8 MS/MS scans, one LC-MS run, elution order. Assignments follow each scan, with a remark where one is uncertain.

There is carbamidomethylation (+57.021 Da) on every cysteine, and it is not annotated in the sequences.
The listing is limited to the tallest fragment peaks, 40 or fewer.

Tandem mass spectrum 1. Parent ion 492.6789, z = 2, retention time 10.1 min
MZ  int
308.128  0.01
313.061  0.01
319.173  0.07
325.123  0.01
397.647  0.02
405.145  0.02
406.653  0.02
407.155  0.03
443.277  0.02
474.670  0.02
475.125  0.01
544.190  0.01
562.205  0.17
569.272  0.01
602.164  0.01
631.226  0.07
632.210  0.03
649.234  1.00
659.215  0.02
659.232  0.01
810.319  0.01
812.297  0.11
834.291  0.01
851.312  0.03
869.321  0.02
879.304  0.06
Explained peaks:
m/z 308.128: a3
m/z 319.173: y3
m/z 325.123: y5^2
m/z 397.647: y6-H2O^2
m/z 405.145: b4-H2O
m/z 406.653: y6^2
m/z 475.125: SY(ph)GS internal
m/z 544.190: y4-H2O
m/z 562.205: y4
m/z 631.226: y5-H2O
m/z 632.210: y5-NH3
m/z 649.234: y5
m/z 812.297: y6
m/z 851.312: y7-H2O
m/z 869.321: y7
Best candidate: DGYSY(ph)GSR, probability 99%
Chemical formula: C38H54N11O18P
Calculated monoisotopic mass: 983.3386 Da
Precursor error: +4.7 ppm
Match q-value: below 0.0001

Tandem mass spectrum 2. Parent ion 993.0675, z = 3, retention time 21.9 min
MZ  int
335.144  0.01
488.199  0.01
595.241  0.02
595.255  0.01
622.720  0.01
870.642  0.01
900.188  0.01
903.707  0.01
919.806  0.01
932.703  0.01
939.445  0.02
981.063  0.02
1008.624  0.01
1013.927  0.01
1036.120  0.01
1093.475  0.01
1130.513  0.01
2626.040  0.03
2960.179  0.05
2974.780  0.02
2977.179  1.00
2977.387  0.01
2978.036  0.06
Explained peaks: none made
Best candidate: unassigned

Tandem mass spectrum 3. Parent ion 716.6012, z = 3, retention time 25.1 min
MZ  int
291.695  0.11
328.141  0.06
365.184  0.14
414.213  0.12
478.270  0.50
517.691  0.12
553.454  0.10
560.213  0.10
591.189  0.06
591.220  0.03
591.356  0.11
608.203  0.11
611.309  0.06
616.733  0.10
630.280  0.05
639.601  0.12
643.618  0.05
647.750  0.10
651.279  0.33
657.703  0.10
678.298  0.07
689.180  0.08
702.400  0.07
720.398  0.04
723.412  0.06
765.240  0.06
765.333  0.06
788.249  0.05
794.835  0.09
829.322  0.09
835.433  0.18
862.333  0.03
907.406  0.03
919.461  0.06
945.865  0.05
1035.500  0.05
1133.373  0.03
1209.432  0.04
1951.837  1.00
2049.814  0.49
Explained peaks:
m/z 365.184: y3
m/z 478.270: y4
m/z 517.691: b9-H3PO4^2
m/z 591.356: y5
m/z 608.203: b10-H3PO4^2
m/z 720.398: y6
m/z 835.433: y7
m/z 862.333: b7-H3PO4
Best candidate: NDREYDS(ph)GDT(ph)DEIIAM(ox)K, probability 75%; else NDREY(ph)DS(ph)GDTDEIIAM(ox)K, probability 10%
The doubt is over which residue is modified.

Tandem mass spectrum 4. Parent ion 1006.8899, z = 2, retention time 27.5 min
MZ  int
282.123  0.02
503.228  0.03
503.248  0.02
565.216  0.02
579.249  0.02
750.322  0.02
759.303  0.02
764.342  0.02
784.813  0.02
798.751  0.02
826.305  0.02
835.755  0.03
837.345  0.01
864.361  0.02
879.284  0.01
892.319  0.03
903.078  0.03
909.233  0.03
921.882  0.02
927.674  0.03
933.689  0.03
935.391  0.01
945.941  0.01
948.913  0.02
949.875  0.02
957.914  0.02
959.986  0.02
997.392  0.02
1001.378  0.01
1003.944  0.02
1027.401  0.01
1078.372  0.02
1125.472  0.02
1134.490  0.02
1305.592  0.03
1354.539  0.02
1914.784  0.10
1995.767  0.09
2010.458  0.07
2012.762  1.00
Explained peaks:
m/z 282.123: b3
m/z 503.228: y3
m/z 864.361: y6
m/z 879.284: b8
m/z 935.391: y7
m/z 957.914: precursor-H3PO4^2
m/z 1078.372: b10
m/z 1134.490: y9
m/z 2012.762: precursor
Best candidate: SGHS(ph)SVEDAQATMELY(ph)K, probability 40%; else SGHSS(ph)VEDAQATMELY(ph)K, probability 35%; else S(ph)GHSSVEDAQATMELY(ph)K, probability 10%
The doubt is over which residue is modified.

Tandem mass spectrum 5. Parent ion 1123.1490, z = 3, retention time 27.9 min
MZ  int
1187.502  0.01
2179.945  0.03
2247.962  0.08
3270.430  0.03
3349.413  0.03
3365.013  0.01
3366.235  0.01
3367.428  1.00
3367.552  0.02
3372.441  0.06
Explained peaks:
m/z 1187.502: b10
m/z 3367.428: precursor
Best candidate: REESPMDVDQPS(ph)PSAQDTQSIASDGTPQGEK, probability 25%; else REESPMDVDQPSPSAQDTQSIASDGT(ph)PQGEK, probability 15%; else REESPMDVDQPSPSAQDTQSIAS(ph)DGTPQGEK, probability 5%; else REESPMDVDQPSPSAQDTQS(ph)IASDGTPQGEK, probability 5%
The doubt is over which residue is modified.

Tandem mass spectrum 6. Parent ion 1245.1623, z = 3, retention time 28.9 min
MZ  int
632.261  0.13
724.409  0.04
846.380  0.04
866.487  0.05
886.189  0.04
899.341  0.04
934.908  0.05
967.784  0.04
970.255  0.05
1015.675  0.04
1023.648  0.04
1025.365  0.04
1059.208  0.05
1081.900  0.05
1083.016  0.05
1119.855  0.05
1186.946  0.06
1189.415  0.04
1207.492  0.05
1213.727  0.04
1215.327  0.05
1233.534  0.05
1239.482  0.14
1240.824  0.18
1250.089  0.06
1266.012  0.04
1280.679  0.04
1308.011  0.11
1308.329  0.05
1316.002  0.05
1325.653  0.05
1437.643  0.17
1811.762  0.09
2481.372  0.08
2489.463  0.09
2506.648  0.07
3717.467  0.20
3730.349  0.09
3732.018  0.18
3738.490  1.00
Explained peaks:
m/z 632.261: b7
m/z 1186.946: y22^2
m/z 1239.482: precursor-NH3^3
m/z 1437.643: y13
m/z 1811.762: y17
Best candidate: QGSGSSQPM(ox)EVQEGY(ph)GFGSGDDPY(ph)SSAEPHVSGVK, probability 25%; else QGSGSSQPM(ox)EVQEGY(ph)GFGSGDDPYSSAEPHVS(ph)GVK, probability 10%; else QGSGSSQPM(ox)EVQEGYGFGS(ph)GDDPYSSAEPHVS(ph)GVK, probability 5%; else QGSGSSQPM(ox)EVQEGY(ph)GFGSGDDPYSS(ph)AEPHVSGVK, probability 5%
The doubt is over which residue is modified.

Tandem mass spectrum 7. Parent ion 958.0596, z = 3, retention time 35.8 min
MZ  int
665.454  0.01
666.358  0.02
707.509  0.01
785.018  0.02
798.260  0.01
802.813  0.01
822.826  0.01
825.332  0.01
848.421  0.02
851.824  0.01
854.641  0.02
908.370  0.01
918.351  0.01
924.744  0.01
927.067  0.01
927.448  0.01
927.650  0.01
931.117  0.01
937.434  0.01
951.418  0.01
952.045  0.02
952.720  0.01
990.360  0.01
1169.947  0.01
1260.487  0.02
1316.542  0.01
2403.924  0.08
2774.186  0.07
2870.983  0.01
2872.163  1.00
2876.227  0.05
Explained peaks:
m/z 802.813: y13-NH3^2
m/z 952.045: precursor-H2O^3
m/z 990.360: y15^2
m/z 2403.924: y19
m/z 2872.163: precursor
Best candidate: GPSLNPVLDY(ph)DHGSRSQESGY(ph)YDR, probability 10%; else GPSLNPVLDYDHGSRSQESGY(ph)Y(ph)DR, probability 10%; else GPSLNPVLDY(ph)DHGSRSQESGYY(ph)DR, probability 10%
The doubt is over which residue is modified.

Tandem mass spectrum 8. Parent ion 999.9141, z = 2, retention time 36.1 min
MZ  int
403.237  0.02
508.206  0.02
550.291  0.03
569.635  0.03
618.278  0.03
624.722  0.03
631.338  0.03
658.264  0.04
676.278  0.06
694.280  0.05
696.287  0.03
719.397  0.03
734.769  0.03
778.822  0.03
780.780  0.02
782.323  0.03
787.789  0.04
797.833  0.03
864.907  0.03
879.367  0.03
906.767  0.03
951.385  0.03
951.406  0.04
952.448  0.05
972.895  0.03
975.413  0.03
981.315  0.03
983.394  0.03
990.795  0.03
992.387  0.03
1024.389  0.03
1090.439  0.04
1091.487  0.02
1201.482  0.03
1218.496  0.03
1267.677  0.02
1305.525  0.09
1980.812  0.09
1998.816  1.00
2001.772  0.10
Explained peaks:
m/z 508.206: b4
m/z 631.338: y5
m/z 694.280: b5
m/z 975.413: y7
m/z 1024.389: b8
m/z 1090.439: y8
m/z 1201.482: y9-NH3
m/z 1218.496: y9
m/z 1305.525: y10
Best candidate: ENYTWSQDY(ph)TDLEVR, probability 90%; else ENYTWSQDYT(ph)DLEVR, probability 5%
The doubt is over which residue is modified.
Chemical formula: C84H120N21O34P
Calculated monoisotopic mass: 1997.8044 Da
Precursor error: +4.6 ppm
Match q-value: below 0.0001

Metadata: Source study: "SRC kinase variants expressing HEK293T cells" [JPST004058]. The sample was obtained from Homo sapiens. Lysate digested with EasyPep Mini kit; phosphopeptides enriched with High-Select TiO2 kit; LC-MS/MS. Sample conditions: strain: HEK293T; material: cell lysate; extract: TiO2 phosphopeptide enrichment. Proteolysis was carried out with trypsin.